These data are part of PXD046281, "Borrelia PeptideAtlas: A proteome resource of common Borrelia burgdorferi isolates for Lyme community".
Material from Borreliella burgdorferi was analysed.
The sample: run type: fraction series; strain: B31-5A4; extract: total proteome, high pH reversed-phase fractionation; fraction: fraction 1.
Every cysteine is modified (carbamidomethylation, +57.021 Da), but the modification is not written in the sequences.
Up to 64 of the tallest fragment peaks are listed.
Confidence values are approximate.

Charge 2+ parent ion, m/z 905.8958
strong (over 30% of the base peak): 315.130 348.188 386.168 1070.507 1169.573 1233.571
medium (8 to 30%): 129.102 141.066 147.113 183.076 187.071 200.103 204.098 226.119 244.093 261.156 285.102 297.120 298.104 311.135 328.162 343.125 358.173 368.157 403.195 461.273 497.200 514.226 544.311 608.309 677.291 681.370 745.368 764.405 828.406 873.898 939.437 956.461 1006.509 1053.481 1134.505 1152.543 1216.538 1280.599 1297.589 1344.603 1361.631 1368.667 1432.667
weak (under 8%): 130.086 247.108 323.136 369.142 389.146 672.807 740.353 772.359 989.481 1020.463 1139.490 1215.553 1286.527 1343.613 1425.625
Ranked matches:
#1 ADQAQYNQM[Oxidation]HM[Oxidation]LSNK: 99%
PTMs: oxidation on M9 and oxidation on M11
Elemental formula: C73H115N23O27S2
Theoretical neutral mass: 1809.7774 Da
Precursor mass error: -0.2 ppm
Backbone bonds with an ion: 12 of 14
Precursor neutral mass: 1809.777 Da
Stretches of unproven order: A1-D2, Q8-M9
Matched peaks:
- 315.130: b3
- 386.168: b4
- 1233.571: y10-CH4SO
- 348.188: y3
- 1070.507: y9-CH4SO
- 200.103: internal QA
- 261.156: y2
- 187.071: b2
- 681.370: y6-CH4SO
- 461.273: y4
- 129.102: y1-H2O
- 244.093: internal DQ
- 544.311: y5-CH4SO
- 745.368: y6
- 1134.505: y9
- 828.406: y7-CH4SO
- 514.226: b5
- 608.309: y5
- 1432.667: y12-CH4SO
- 297.120: b3-H2O
- 147.113: y1
- 328.162: internal QAQ
- 1361.631: y11-CH4SO
- 298.104: b3-NH3
- 956.461: y8-CH4SO
- 368.157: b4-H2O
- 677.291: b6
- 873.898: precursor-CH4SO^2
- 358.173: a4
- 497.200: b5-NH3
- 285.102: internal M[Oxidation]H
- 1020.463: y8
- 130.086: y1-NH3
- 1139.490: b10-CH4SO
- 1425.625: y11
- 1286.527: b11-CH4SO
- 369.142: b4-NH3